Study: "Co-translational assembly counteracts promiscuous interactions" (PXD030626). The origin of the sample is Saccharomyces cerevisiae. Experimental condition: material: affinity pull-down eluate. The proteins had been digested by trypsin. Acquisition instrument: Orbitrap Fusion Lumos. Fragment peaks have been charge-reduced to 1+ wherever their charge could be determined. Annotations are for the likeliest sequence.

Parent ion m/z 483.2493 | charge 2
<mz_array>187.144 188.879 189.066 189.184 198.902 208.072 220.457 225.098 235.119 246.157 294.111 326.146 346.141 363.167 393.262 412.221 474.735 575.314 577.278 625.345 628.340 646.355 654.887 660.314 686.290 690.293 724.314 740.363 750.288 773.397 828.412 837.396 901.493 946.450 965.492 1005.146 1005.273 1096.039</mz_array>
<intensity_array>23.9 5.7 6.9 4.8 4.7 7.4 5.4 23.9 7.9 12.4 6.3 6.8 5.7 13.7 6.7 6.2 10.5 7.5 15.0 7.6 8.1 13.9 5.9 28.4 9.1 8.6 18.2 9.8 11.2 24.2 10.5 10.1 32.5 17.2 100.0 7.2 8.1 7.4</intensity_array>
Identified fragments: 965.492 [prec], 660.314 [y(6)-CH4SO], 773.397 [b(7)-H2O], 724.314 [y(6)], 577.278 [y(5)], 246.157 [y(2)], 474.735 [prec-NH3++], 837.396 [y(7)]
Best candidate: KLM[+15.9949]MAEAR
Estimated confidence: high, 95%
Next best: none found
Modified residues: oxidation on M3; Precursor error: +0.7 ppm; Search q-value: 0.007; From protein: Transcription elongation factor SPT6 (SPT6, P23615); Position in protein: 1239-1246; Measured neutral mass: 964.484 Da; Residues whose order the peaks leave open: M4-E6, A7-R8